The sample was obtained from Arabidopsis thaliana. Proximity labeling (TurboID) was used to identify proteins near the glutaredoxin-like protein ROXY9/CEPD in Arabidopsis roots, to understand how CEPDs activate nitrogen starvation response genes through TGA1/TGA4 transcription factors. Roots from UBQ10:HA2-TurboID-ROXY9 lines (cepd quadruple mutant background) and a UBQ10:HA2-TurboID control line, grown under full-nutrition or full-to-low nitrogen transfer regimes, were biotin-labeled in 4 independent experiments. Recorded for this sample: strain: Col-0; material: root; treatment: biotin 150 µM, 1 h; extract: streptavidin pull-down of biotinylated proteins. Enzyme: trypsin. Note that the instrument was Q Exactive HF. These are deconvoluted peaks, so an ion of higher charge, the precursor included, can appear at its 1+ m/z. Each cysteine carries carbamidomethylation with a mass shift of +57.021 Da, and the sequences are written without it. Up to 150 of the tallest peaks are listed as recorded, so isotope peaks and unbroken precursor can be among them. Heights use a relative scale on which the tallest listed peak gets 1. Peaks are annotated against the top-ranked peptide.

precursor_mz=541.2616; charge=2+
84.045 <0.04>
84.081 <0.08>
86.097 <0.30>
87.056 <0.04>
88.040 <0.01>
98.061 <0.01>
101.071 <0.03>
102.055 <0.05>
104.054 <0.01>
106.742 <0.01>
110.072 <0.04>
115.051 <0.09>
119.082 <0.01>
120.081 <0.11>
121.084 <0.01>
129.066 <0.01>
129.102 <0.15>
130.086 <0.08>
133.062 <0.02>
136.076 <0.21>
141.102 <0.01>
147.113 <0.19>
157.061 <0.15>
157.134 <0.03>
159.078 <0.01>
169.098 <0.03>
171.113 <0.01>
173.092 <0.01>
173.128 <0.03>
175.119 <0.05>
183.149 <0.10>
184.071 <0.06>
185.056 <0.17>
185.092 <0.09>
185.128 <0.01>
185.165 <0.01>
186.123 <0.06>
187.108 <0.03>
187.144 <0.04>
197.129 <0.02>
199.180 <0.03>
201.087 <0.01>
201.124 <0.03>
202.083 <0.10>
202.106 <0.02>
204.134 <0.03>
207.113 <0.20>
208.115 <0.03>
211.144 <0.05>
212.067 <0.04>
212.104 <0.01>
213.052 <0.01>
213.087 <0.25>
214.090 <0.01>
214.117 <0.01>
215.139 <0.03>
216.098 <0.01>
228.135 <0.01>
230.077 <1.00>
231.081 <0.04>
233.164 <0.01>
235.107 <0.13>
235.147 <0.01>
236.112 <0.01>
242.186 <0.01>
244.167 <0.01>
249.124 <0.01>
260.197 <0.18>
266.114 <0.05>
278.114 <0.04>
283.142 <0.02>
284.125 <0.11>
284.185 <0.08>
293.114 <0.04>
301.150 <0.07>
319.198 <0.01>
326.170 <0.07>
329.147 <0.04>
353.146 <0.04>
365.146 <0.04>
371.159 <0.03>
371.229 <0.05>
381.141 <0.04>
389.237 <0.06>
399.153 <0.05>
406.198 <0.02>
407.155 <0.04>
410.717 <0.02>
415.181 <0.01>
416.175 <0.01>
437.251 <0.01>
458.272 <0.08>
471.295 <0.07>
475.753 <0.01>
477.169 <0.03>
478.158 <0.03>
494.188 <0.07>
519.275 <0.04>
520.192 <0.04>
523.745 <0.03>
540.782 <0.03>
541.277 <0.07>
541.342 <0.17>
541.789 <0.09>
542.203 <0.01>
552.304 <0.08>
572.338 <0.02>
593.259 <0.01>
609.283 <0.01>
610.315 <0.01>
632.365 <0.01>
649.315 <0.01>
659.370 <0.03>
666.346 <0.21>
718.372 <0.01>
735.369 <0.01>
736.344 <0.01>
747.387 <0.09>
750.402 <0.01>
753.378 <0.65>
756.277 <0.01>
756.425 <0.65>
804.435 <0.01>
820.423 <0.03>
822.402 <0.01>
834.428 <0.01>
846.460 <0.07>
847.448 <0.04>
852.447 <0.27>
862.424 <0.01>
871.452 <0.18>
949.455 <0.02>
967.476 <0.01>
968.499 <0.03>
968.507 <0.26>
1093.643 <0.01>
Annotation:
147.113: y1 +K
260.197: y2 +L
389.237: y3 +E
552.304: y4 +Y
666.346: y5 +N
753.378: y6 +S
852.447: y7 +V
230.077: b2 +DN
329.147: b3 +V
416.175: b4 +S
129.102: y1-H2O
130.086: y1-NH3
242.186: y2-H2O
371.229: y3-H2O
649.315: y5-NH3
735.369: y6-H2O
736.344: y6-NH3
834.428: y7-H2O
949.455: y8-NH3
212.067: b2-H2O
213.052: b2-NH3
399.153: b4-NH3
88.040: a1
202.083: a2
301.150: a3
169.098: internal-VS-H2O
186.123: internal-NV-CO
187.108: internal-VS
214.117: internal-NV
278.114: internal-NY
293.114: internal-YE
365.146: internal-SNY
406.198: internal-YEL
407.155: internal-NYE
494.188: internal-SNYE
84.045: Imm-E-H2O
84.081: Imm-K-NH3
86.097: Imm-L/I
87.056: Imm-N
102.055: Imm-E
136.076: Imm-Y
231.081: b2 isotope
Best candidate: DNVSNYELK, probability 0.99
Modified residues: none
Mass error: -0.1 ppm
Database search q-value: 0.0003
Precursor neutral mass: 1080.509 Da